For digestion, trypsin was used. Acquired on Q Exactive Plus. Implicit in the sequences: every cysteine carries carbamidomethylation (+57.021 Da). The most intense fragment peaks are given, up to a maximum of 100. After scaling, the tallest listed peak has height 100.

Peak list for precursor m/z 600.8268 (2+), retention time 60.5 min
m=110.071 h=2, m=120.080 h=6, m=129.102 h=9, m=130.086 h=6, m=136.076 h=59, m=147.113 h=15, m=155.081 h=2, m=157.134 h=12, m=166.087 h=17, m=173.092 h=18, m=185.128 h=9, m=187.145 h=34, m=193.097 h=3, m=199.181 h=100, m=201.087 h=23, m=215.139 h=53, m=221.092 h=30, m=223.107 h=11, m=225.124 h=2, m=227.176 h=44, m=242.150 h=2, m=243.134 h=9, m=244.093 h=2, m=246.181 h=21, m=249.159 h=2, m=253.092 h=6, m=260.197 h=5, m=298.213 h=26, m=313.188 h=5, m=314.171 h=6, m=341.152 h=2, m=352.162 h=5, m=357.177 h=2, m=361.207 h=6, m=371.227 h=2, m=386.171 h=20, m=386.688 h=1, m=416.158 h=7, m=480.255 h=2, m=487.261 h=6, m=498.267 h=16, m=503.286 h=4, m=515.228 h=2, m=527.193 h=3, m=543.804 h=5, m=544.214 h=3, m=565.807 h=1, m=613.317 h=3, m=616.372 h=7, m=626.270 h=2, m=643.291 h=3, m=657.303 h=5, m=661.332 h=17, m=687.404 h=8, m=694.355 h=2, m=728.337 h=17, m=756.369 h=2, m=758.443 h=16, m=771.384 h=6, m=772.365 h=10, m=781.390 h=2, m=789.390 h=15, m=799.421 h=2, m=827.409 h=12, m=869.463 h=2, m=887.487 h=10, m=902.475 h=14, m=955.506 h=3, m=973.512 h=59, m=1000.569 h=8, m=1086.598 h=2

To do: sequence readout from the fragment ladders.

The precursor ion at m/z 600.8268 carries charge 2+, so its neutral mass is 1199.639 Da.

For the y series, read from the C-terminus and start from water plus a proton (19.018):
y1 147.113: +128.095 = K
y2 260.197: +113.084 = L/I
y4 503.286: +243.089 = a gap that fits D + Q, or E + N, or G + W (order open)
y5 616.372: +113.086 = L/I
y6 687.404: +71.032 = A
y7 758.443: +71.039 = A
y8 887.487: +129.044 = E
y9 1000.569: +113.082 = L/I
Gap between the last y ion and the whole peptide (MH+): 200.08 = a gap that fits A + E (order open)

From the N-terminus, the b series, with one proton (1.007) as its origin:
b2 201.087: +200.080 = a gap that fits A + E (order open)
b3 314.171: +113.084 = L/I

So far the sequence reads (200.080 Da)LEAAL(243.089 Da)LK, with masses in place of the unread parts. Read L as L or I.

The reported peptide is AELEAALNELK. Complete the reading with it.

200.080 Da is AE, whose residues add up to 200.080.
243.089 Da is NE, whose residues add up to 243.086.
The peptide's calculated mass is 1199.640 Da.

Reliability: very high, 99%
Peak labels: 147.113 = y1 +K | 260.197 = y2 +L | 503.286 = y4 +NE | 616.372 = y5 +L | 687.404 = y6 +A | 758.443 = y7 +A | 887.487 = y8 +E | 1000.569 = y9 +L | 201.087 = b2 +AE | 314.171 = b3 +L | 129.102 = y1-H2O | 130.086 = y1-NH3 | 371.227 = y3-H2O | 173.092 = a2